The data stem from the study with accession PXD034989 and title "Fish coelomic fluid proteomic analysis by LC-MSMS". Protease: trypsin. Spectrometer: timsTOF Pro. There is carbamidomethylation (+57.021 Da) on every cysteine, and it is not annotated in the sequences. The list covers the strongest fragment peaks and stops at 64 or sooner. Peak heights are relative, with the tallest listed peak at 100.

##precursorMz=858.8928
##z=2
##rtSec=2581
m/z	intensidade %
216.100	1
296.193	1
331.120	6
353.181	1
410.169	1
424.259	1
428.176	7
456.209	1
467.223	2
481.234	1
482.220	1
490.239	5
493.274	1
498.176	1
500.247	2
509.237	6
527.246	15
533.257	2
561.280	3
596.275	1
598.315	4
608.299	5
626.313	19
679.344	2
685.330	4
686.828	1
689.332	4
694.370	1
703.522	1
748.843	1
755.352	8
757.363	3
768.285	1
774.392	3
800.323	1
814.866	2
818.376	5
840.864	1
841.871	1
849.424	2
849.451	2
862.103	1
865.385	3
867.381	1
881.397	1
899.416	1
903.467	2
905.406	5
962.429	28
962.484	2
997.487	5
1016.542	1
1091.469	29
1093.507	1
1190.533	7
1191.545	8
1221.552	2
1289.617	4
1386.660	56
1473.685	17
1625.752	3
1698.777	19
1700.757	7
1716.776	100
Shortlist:
  AGDSPVVEGSEQAWER: 0.99
Modified residues: none | Molecular formula: C72H109N21O28 | Monoisotopic mass: 1715.7751 Da | Precursor error: -2.4 ppm | Cleavages seen: 11 of 15 | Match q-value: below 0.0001 | From protein: Zona pellucida glycoprotein 3c (zp3c, A0A8C9XZZ0) | Protein positions: 25-40 | Neutral mass: 1715.771 Da
Peak identities: {"a(3)": 216.100, "int. PVV": 296.193, "b(4)": 331.120, "b(5)-18": 410.169, "b(5)": 428.176, "y(3)": 490.239, "b(6)-18": 509.237, "b(6)": 527.246, "y(4)": 561.280, "a(7)": 598.315, "b(7)-18": 608.299, "b(7)": 626.313, "y(12)-17(2+)": 685.330, "y(5)": 689.332, "b(8)": 755.352, "y(15)-17(2+)": 814.866, "y(6)": 818.376, "b(10)-18": 881.397, "b(10)": 899.416, "y(7)": 905.406, "y(8)": 962.429, "y(9)": 1091.469, "y(10)": 1190.533, "y(10) isotope": 1191.545, "y(11)": 1289.617, "y(12)": 1386.660, "y(13)": 1473.685, "precursor": 1716.776}